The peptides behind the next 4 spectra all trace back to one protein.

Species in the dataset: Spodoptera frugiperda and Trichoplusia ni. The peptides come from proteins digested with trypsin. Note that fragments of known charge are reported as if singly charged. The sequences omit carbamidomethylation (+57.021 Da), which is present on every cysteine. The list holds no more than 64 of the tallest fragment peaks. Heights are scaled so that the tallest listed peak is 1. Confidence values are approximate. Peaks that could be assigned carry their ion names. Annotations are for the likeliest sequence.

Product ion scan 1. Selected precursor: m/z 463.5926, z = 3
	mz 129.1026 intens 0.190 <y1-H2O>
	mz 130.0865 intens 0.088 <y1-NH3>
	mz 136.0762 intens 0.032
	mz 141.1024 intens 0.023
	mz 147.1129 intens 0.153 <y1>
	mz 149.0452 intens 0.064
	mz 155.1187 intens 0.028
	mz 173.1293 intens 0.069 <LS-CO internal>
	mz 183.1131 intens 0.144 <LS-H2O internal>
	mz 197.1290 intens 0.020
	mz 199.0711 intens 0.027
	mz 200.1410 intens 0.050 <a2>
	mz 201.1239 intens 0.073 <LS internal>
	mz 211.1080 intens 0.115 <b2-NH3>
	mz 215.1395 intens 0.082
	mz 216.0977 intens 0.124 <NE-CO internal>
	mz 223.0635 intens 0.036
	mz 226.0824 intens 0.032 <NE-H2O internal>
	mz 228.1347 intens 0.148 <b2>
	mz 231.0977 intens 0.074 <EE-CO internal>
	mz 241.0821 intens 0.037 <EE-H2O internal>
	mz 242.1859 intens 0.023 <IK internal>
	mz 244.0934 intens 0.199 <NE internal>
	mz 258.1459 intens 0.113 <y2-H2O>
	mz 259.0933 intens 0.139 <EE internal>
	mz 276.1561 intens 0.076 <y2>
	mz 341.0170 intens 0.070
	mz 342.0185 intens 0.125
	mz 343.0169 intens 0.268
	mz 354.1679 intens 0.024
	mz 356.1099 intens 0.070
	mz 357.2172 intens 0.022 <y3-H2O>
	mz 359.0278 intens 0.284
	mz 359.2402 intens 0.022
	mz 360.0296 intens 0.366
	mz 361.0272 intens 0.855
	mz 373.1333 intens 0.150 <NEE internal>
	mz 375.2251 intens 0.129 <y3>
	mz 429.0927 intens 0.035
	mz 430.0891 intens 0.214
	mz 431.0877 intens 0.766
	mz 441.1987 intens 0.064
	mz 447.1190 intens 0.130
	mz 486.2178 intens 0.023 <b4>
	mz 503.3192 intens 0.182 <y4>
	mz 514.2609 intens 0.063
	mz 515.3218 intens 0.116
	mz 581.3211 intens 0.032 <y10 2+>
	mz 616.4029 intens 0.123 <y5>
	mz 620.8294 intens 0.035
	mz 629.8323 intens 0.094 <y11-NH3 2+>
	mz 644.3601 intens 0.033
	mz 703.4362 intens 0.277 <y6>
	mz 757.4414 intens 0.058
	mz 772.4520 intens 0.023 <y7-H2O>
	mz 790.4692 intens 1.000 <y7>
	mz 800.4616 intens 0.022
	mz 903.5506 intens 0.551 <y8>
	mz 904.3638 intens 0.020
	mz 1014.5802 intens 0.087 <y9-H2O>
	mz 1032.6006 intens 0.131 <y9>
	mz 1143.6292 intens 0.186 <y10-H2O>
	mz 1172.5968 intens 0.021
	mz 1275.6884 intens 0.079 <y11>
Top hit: LNEELSSIKVEK, firm

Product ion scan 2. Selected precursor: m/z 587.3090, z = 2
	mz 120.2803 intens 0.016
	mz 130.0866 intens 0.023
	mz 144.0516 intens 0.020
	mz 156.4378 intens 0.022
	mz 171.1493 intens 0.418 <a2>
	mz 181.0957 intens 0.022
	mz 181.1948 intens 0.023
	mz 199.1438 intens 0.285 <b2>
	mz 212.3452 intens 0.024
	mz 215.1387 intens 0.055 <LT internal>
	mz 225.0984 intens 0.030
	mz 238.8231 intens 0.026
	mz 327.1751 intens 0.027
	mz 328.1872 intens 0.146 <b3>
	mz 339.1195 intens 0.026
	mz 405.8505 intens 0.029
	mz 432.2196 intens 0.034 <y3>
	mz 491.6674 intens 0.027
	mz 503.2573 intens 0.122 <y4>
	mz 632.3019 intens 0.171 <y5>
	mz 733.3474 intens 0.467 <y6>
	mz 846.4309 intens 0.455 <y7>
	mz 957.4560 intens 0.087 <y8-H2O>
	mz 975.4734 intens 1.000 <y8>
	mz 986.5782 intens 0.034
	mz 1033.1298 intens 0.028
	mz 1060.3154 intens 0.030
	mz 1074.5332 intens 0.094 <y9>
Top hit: VVELTEAQER, firm

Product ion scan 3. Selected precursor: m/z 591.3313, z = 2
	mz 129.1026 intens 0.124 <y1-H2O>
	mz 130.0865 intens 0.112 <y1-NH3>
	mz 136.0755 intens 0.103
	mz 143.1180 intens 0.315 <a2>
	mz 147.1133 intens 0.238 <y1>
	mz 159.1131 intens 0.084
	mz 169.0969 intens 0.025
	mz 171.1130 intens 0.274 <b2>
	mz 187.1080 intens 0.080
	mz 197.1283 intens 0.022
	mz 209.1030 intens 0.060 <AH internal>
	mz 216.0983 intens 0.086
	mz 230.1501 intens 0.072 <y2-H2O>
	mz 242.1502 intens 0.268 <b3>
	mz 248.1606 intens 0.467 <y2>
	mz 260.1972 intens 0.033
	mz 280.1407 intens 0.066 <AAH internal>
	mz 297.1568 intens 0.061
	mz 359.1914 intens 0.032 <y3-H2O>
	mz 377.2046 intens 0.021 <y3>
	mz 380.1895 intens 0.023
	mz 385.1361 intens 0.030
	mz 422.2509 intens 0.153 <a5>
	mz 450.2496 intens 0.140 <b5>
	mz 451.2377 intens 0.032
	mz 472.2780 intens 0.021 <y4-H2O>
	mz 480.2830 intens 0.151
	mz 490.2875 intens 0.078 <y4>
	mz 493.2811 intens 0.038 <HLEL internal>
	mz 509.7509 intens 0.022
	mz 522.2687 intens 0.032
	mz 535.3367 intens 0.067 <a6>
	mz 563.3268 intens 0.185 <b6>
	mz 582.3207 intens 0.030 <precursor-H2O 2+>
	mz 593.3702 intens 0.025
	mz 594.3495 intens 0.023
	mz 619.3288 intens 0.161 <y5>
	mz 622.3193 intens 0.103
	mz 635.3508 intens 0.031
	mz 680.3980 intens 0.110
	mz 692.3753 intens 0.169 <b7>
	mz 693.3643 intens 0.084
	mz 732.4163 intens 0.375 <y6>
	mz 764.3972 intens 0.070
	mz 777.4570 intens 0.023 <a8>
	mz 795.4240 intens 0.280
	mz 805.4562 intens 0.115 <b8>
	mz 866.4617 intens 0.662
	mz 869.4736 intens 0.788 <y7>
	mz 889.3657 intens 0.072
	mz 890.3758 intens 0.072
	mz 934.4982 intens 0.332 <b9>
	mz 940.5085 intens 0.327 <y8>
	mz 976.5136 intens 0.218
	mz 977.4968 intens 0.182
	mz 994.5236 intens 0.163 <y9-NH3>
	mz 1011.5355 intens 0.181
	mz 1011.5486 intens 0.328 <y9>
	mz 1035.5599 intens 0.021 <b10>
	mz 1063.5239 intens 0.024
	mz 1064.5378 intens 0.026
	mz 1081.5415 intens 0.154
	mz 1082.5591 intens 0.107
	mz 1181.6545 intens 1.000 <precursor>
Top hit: GLAAHLELETK, firm

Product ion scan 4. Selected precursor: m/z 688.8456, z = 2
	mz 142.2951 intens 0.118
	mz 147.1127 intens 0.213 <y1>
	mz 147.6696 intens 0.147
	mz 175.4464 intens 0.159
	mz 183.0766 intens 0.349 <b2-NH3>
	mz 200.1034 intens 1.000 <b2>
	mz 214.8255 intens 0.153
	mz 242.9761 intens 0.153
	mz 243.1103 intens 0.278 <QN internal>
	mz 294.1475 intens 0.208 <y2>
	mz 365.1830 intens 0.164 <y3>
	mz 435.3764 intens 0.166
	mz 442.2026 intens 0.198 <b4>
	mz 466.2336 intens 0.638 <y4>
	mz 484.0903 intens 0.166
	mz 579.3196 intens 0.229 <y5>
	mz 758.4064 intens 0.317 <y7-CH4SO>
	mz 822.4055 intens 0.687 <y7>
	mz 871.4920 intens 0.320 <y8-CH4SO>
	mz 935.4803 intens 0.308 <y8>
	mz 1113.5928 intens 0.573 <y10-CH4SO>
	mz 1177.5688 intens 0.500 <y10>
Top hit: AQNQINELTAM[Oxidation]K, firm

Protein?
Nucleoprotein TPR (LOC113495827, A0A7E5VQQ7, Trichoplusia ni).